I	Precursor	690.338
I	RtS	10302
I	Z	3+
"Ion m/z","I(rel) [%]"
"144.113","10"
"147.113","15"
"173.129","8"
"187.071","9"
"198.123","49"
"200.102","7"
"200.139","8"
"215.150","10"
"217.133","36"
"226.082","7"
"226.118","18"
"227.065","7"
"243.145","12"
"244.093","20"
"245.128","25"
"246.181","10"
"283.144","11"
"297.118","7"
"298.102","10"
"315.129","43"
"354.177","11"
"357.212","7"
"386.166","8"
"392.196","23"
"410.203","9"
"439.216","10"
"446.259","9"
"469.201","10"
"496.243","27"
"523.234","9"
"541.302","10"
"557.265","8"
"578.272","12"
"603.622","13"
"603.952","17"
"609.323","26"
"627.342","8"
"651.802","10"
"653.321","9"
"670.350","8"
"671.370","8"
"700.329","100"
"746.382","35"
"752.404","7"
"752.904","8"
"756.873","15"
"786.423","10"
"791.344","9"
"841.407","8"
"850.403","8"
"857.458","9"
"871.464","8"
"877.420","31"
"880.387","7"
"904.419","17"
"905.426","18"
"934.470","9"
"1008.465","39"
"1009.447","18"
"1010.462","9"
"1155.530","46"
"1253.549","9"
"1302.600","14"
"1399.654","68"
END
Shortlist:
- [Carbamyl]-KAQDALPFFMMHLGYEK | 99%
Mods: carbamylation on the N-terminus
Matched intensity: 69%
Protein's organism: Homo sapiens
Precursor neutral mass: 2067.992 Da
Residues whose order the peaks leave open: K1-A2, Q3-A5, Y15-E16
Matched peaks:
147.113 → y(1)
439.216 → y(3)
496.243 → y(4)
609.323 → y(5)
746.382 → y(6)
877.420 → y(7)
1008.465 → y(8)
1155.530 → y(9)
578.272 → y(9)²⁺
1302.600 → y(10)
651.802 → y(10)²⁺
1399.654 → y(11)
700.329 → y(11)²⁺
756.873 → y(12)²⁺
243.145 → b(2)
557.265 → b(5)
670.350 → b(6)
905.426 → y(15)-NH3²⁺
226.118 → b(2)-NH3
354.177 → b(3)-NH3
469.201 → b(4)-NH3
653.321 → b(6)-NH3
144.113 → a(1)
215.150 → a(2)
187.071 → int. DA
200.102 → int. AQ
217.133 → int. PF-CO
244.093 → int. QD
245.128 → int. PF
315.129 → int. AQD
386.166 → int. AQDA
392.196 → int. PFF
523.234 → int. PFFM

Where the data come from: Source organism: Homo sapiens. The sample: strain: LoVo. Peptides were produced with trypsin as the protease. Fragmented by HCD.